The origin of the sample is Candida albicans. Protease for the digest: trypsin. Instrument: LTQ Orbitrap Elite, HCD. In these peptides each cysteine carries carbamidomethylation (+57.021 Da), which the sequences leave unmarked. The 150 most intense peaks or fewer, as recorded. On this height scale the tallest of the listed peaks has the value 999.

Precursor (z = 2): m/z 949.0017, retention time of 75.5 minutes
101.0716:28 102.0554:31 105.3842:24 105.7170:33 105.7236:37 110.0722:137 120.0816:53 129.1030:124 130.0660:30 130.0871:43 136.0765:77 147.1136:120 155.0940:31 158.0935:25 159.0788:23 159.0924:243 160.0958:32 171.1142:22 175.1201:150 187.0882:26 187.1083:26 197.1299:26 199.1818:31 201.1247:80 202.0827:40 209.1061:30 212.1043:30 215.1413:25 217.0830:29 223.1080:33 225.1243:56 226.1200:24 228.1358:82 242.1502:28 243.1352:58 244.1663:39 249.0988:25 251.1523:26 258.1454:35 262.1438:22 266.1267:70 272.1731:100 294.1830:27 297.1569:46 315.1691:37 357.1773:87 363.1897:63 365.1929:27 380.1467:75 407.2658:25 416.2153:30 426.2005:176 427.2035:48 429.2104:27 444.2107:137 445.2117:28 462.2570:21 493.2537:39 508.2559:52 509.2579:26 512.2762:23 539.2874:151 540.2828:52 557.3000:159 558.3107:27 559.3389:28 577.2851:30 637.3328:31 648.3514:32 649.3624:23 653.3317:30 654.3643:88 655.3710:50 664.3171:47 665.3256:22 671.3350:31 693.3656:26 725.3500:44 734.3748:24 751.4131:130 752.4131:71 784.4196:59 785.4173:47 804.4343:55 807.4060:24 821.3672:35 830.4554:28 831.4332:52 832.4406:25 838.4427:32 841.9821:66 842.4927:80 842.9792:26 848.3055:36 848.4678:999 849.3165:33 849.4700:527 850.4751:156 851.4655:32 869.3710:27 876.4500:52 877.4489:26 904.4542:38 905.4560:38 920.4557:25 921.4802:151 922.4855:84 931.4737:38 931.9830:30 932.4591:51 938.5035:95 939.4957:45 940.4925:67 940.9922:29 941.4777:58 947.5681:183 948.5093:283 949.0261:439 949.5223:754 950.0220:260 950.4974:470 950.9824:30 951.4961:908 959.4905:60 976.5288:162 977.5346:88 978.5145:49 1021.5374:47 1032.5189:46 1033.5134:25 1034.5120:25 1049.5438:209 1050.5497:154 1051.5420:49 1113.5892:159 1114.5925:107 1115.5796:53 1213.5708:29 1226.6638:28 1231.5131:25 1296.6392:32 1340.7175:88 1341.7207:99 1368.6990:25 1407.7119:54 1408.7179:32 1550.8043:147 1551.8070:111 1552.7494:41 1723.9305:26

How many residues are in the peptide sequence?
17 residues in total.

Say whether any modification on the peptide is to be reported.
Yes. Modification entry: acetylation on the N-terminus.

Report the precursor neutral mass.
With 1.00728 as the proton mass, (m/z − 1.00728) × 2 = 1895.989 Da.

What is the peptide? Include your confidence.
* (ac)-SINSINIHQPPPPSTPR, secure

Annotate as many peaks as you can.
848.47: y8, 849.47: y8 isotope, 1049.54: b9, 426.20: b4-H2O, 976.53: y9, 557.30: b5, 1113.59: y10, 850.48: y8 2nd isotope, 1050.55: b9 isotope, 921.48: b8, 539.29: b5-H2O, 175.12: y1, 110.07: imm. H, 444.21: b4, 751.41: y7, 1114.59: y10 isotope, 272.17: y2, 1341.72: b12 isotope, 1340.72: b12, 977.53: y9 isotope, 654.36: y6, 357.18: b3, 922.49: b8 isotope, 228.14: int IN, 201.12: int SI, 752.41: y7 isotope, 266.13: int HQ, 940.49: precursor-NH3++, 959.49: y9-NH3, 784.42: b7, 243.14: b2, 225.12: b2-H2O, 540.28: y5-NH3, 831.43: y8-NH3, 655.37: y6 isotope, 427.20: b4-H2O isotope, 785.42: b7 isotope, 297.16: int INS-H2O, 1032.52: b9-NH3, 202.08: int NS, 493.25: int NIHQ, 905.46: b8-NH3 isotope, 904.45: b8-NH3, 315.17: int INS, 637.33: y6-NH3, 102.06: a1, 671.34: b6, 653.33: b6-H2O, 416.22: y8-NH3++, 940.99: precursor-NH3++ isotope, 830.46: y8-H2O, 101.07: imm. Q, 445.21: b4 isotope, 1226.66: y11, 429.21: int NSIN, 365.19: int NIH, 251.15: int IH, 1034.51: b9-NH3 2nd isotope, 215.14: a2, 832.44: y8-NH3 isotope, 158.09: y1-NH3, 1033.51: b9-NH3 isotope, 226.12: int QP, 734.37: y7-NH3

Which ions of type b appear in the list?
b2, b3, b4, b5, b6, b7, b8, b9 and b12.

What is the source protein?
Tubulin-binding prefolding complex subunit (YKE2, A0A1D8PU06), residues 2 to 18.